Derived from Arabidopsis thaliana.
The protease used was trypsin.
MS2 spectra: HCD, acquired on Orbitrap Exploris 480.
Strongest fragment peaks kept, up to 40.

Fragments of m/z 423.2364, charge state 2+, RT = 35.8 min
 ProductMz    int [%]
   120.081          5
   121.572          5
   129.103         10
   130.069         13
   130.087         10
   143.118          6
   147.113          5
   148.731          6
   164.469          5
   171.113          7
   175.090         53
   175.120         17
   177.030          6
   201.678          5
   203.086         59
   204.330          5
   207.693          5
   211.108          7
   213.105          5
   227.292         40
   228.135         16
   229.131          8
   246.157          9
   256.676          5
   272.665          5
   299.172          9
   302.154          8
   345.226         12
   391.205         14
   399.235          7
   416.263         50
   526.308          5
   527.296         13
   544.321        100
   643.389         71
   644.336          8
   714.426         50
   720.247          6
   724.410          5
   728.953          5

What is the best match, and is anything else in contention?
MAVQAVAR
Confidence: 99%

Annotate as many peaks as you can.
143.12	int(AV-CO)
171.11	int(AV)
175.09	a2
175.12	y1
203.09	b2
228.14	int(VQ)
229.13	y2-NH3
246.16	y2
272.67	y5^2
299.17	int(AVQ)
302.15	b3
345.23	y3
399.24	y4-NH3
416.26	y4
527.30	y5-NH3
544.32	y5
643.39	y6
714.43	y7

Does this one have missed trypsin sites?
The peptide contains none.

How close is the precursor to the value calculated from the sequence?
The calculated value is m/z 423.2367, and the resulting error is -0.8 ppm.